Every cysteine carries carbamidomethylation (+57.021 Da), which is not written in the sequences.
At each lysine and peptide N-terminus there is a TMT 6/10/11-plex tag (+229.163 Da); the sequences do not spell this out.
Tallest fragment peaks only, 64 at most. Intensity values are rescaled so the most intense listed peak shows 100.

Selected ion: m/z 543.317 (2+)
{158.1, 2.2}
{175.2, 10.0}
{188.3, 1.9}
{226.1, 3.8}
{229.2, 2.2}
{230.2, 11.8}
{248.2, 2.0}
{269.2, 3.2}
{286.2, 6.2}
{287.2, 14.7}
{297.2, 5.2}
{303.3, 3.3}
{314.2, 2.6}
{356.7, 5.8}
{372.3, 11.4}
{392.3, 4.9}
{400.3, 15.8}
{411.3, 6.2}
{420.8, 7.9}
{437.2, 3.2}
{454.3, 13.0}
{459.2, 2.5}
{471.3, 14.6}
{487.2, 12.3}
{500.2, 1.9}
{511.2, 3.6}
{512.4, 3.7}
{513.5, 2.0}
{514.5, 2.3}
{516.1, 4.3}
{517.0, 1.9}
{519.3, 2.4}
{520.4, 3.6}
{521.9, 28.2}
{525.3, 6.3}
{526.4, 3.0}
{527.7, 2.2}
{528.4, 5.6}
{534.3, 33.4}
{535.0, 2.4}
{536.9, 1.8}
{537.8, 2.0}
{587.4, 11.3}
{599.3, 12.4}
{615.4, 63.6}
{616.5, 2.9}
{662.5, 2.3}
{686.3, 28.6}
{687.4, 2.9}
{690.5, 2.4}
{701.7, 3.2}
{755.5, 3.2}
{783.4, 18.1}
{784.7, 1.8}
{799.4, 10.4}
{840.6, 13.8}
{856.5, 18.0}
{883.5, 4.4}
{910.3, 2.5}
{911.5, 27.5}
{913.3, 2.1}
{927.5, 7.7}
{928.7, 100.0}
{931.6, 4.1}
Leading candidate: GLSGAPAGAR (confidence 0.99)
Mods: only the fixed ones; Explained intensity: 55%; Cleavages seen: 7 of 9; Residues the ladder does not order: G4-A5, P6-A7
Assigned peaks: 158.1 y1-NH3+, 175.2 y1+, 286.2 y3-NH3+, 287.2 b1+, 303.3 y3+, 372.3 a2+, 400.3 b2+ or y9++, 454.3 y5-NH3+, 459.2 a3+, 471.3 y5+, 487.2 b3+, 525.3 y6-NH3+, 534.3 precursor-H2O++, 587.4 a5+, 599.3 y7+, 615.4 b5+, 616.5 b5+ iso1, 686.3 y8+, 687.4 y8+ iso1, 783.4 b7+, 799.4 y9+, 840.6 b8+, 883.5 a9+, 911.5 b9+

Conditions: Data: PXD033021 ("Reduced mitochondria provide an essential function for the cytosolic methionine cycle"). The sample comes from Paratrimastix pyriformis. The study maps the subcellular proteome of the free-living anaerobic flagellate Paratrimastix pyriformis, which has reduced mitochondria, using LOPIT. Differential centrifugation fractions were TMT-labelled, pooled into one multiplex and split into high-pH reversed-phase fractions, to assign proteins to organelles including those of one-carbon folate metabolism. Sample details: material: cells; tmt channels: differential centrifugation subcellular fractions (LOPIT). Protease for the digest: trypsin. Fragmentation: CID; instrument: Orbitrap Fusion. Fragment masses are of low resolution, good to about 0.5 m/z.